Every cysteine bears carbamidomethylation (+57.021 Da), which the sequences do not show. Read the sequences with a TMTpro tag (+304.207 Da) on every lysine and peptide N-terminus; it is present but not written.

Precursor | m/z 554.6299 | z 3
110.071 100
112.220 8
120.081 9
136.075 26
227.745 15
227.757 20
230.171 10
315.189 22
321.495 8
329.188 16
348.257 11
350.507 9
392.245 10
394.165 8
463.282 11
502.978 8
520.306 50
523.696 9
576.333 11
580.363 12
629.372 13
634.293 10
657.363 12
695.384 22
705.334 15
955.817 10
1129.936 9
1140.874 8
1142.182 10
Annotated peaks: {"110.071": "immonium H", "120.081": "immonium F", "136.075": "immonium Y", "329.188": "b4²⁺", "348.257": "a1", "463.282": "b2", "520.306": "b3", "580.363": "y2", "629.372": "a4", "657.363": "b4", "695.384": "y3"}
Peptide matches:
#1 ASGHYFDEK, probability 95%
Modifications: only the fixed ones; Formula: C63[13C]14H114N14[15N]4O22; Theoretical neutral mass: 1660.8706 Da; Mass error: -1.7 ppm; Share of listed intensity explained: 58%; Cleavages seen: 5 of 8; Species: Homo sapiens

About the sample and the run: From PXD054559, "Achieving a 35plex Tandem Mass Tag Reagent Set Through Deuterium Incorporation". Source species: Homo sapiens. Sample details: material: cells. Protease used: trypsin. Tandem mass spectra were obtained by HCD.